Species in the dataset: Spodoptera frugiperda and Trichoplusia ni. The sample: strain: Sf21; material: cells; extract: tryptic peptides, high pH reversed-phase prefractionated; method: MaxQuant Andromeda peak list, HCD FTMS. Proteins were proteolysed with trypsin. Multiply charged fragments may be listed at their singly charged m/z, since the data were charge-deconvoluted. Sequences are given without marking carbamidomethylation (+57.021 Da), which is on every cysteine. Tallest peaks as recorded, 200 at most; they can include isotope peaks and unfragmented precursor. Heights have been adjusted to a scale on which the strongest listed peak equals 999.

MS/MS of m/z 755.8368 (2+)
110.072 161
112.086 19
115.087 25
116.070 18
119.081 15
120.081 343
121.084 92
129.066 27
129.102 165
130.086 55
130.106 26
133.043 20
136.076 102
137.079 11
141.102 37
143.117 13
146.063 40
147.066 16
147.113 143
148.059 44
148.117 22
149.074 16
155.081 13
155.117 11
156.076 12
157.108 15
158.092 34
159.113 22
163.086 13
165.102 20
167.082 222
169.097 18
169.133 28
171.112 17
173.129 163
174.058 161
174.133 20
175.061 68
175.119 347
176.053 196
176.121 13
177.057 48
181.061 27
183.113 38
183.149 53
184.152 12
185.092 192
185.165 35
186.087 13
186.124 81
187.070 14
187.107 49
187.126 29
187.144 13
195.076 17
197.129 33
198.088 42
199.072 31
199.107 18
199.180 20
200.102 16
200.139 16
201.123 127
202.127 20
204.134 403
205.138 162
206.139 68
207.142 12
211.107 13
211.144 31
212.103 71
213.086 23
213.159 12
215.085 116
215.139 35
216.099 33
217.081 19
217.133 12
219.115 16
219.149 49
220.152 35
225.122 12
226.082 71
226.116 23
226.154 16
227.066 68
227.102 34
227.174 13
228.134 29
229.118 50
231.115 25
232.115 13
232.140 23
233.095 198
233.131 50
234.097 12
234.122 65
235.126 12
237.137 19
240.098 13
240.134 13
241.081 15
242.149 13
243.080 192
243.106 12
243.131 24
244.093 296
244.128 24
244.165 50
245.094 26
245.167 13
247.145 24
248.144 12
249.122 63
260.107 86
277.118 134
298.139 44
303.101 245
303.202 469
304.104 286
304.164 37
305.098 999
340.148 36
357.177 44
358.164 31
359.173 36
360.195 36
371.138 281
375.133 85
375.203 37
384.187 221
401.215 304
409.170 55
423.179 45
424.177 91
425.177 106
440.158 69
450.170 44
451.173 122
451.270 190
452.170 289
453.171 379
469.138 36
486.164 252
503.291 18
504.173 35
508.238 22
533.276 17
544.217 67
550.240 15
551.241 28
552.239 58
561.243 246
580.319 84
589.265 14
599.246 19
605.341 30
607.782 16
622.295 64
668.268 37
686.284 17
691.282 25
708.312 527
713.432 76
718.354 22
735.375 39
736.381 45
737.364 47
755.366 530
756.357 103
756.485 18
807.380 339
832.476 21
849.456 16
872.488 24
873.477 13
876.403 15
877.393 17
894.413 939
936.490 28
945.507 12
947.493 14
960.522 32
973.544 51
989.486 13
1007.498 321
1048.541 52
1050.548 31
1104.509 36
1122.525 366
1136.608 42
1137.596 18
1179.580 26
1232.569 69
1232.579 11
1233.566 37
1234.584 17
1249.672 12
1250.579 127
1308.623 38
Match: EMQDLSVFCPER
Match confidence: 0.99
Close rivals: nothing close
Modifications: only the fixed ones
Formula: C63H99N17O22S2
Monoisotopic mass: 1509.6592 Da
Explained intensity: 35%
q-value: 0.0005
Assigned peaks: 175.12 -> y1 | 304.16 -> y2 | 401.22 -> y3 | 561.24 -> y4 | 708.31 -> y5 | 807.38 -> y6 | 894.41 -> y7 | 1007.50 -> y8 | 1122.53 -> y9 | 1250.58 -> y10 | 504.17 -> b4 | 157.11 -> y1-H2O | 158.09 -> y1-NH3 | 384.19 -> y3-NH3 | 544.22 -> y4-NH3 | 691.28 -> y5-NH3 | 876.40 -> y7-H2O | 877.39 -> y7-NH3 | 989.49 -> y8-H2O | 1104.51 -> y9-H2O | 1232.57 -> y10-H2O | 243.08 -> b2-H2O | 371.14 -> b3-H2O | 486.16 -> b4-H2O | 599.25 -> b5-H2O | 686.28 -> b6-H2O | 233.10 -> a2 | 357.18 -> internal QDL | 375.13 -> internal MQD | 112.09 -> R-NH3 immonium | 120.08 -> F immonium | 133.04 -> C(cam) immonium | 121.08 -> F immonium isotope | 176.12 -> y1 isotope | 234.10 -> a2 isotope | 1233.57 -> y10-H2O isotope